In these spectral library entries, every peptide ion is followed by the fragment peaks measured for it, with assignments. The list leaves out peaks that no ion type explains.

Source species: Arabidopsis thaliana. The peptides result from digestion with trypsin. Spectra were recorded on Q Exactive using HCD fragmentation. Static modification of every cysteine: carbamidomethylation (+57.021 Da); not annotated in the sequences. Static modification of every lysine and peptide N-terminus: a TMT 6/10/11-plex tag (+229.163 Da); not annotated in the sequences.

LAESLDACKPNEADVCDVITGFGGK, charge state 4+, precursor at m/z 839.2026
120.083 22 Imm-F
133.045 9 Imm-C(cam)
159.079 3 internal-TG
177.105 4 internal-GF-CO
187.111 6 internal-DV-CO
187.147 2 internal-IT-CO
197.131 2 internal-IT-H2O
205.100 3 internal-GF
212.106 4 internal-PN
215.106 2 internal-DV
215.143 4 internal-IT
230.174 31 whole tag
276.070 18 internal-CD
315.264 2 a1
319.203 4 y4 2+
341.150 4 internal-PNE
343.261 7 b1
375.140 11 internal-DVC
376.282 12 y1
389.236 2 y6-H2O 2+
412.188 4 internal-PNEA
414.298 5 b2
433.305 26 y2
490.172 2 internal-DVCD
490.327 75 y3
527.218 15 internal-PNEAD
543.345 8 b3
589.342 3 internal-ACK
612.368 2 b4-H2O
626.287 4 internal-PNEADV
630.379 8 b4
637.398 31 y4
694.420 52 y5
714.911 3 b9-H2O 2+
715.413 3 b9-H2O 2+ isotope
723.917 100 b9 2+
743.466 6 b5
777.452 3 y6-H2O
795.470 48 y6
829.467 9 b11 2+
858.492 24 b6
893.990 20 b12 2+
908.557 14 y7
978.019 3 b14-H2O 2+
978.514 6 b14-NH3 2+
987.023 81 b14 2+
1036.562 28 b15 2+
1089.570 4 b8
1116.572 6 b16 2+
1165.083 4 b17-H2O 2+
1174.088 72 b17 2+
1223.621 9 b18 2+
1280.160 2 b19 2+
1446.827 3 b9
ID confidence: near certain, 99%

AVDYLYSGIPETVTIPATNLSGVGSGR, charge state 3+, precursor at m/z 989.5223
136.075 24 Imm-Y
141.102 6 internal-PA-CO
169.097 3 internal-PA
173.129 3 internal-TV-CO
175.118 5 y1
183.149 3 internal-IP-CO
199.108 14 internal-PE-CO
201.123 4 internal-TV
211.144 5 internal-IP
227.102 26 internal-PE
230.169 25 whole tag
273.212 2 a1
301.206 3 b1
310.138 27 internal-PET-H2O
328.149 23 internal-PET
376.196 4 y4
400.275 5 b2
427.220 4 internal-PETV
515.304 19 b3
532.282 5 y6
558.294 3 y12 2+
619.309 6 y7
678.362 27 b4
679.374 8 b4 isotope
763.454 5 a5
791.447 39 b5
846.447 4 y9
926.512 4 a6
947.485 7 y10
954.514 14 b6
1018.525 4 y11
1023.527 5 b7-H2O
1041.545 10 b7
1080.547 15 b8-H2O
1097.573 7 y12-H2O
1098.564 44 b8
1115.576 100 y12
1183.649 12 a9
1211.648 39 b9
1228.657 6 y13
1329.714 12 y14
1330.701 12 y14 isotope
1529.815 3 y16
1530.823 4 y16 isotope
1755.944 5 y18
1756.933 8 y18 isotope
ID confidence: near certain, 99%

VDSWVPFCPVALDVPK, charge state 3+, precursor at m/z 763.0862
120.080 10 Imm-F
133.042 13 Imm-C(cam)
157.133 2 internal-AL-CO
159.090 2 Imm-W
169.133 25 internal-VP-CO
185.128 2 internal-AL
197.127 16 internal-VP
217.132 14 internal-PF-CO
229.118 2 internal-LD
230.169 19 whole tag
237.167 2 y2 2+
245.127 19 internal-PF
258.089 2 internal-CP
268.164 12 internal-PVA
300.153 5 internal-ALD
301.243 2 a1
329.236 4 b1
357.156 9 internal-CPV
376.274 24 y1
381.248 2 internal-PVAL
399.224 1 internal-VALD
405.157 19 internal-PFC
428.194 3 internal-CPVA
444.263 10 b2
473.326 100 y2
496.275 7 internal-PVALD
513.284 1 b3-H2O
531.295 15 b3
554.384 2 y3-H2O
572.394 20 y3
601.270 2 internal-PFCPV
672.313 1 internal-PFCPVA
687.420 17 y4
689.377 17 a4
699.364 6 b4-H2O
717.374 49 b4
788.446 11 a5
798.433 3 b5-H2O
800.503 11 y5
816.441 88 b5
871.542 10 y6
913.498 3 b6
970.609 2 y7
1032.562 3 a7
1060.562 10 b7
1067.662 6 y8
1192.589 4 a8
1220.590 8 b8
ID confidence: near certain, 99%

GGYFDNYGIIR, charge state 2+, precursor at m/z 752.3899
112.086 7 Imm-R-NH3
120.079 15 Imm-F
136.075 45 Imm-Y
158.091 8 y1-NH3
175.118 59 y1
230.169 100 whole tag
271.174 11 y2-NH3
287.189 10 b1
344.207 12 b2
479.276 8 a3
507.269 15 b3
654.342 6 b4
735.408 33 y6
769.359 14 b5
883.402 11 b6
ID confidence: near certain, 99%

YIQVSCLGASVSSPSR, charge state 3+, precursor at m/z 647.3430
133.042 35 Imm-C(cam)
136.075 38 Imm-Y
159.076 6 internal-AS
171.113 5 internal-LG
175.119 18 y1
185.089 7 internal-SP
216.098 9 internal-GAS
230.169 68 whole tag
342.176 20 y3-NH3
359.202 10 y3
365.236 7 a1
393.232 17 b1
446.237 14 y4
478.328 7 a2
506.317 35 b2
632.338 23 y6
634.373 100 b3
719.361 39 y7
720.373 10 y7 isotope
733.441 25 b4
790.407 17 y8
791.421 7 y8 isotope
802.458 30 b5-H2O
820.471 31 b5
829.412 8 y9-H2O
847.424 69 y9
952.508 9 a6
960.510 12 y10
980.499 13 b6
981.518 13 b6 isotope
1150.611 9 b8
1207.568 10 y12
ID confidence: very likely, 90%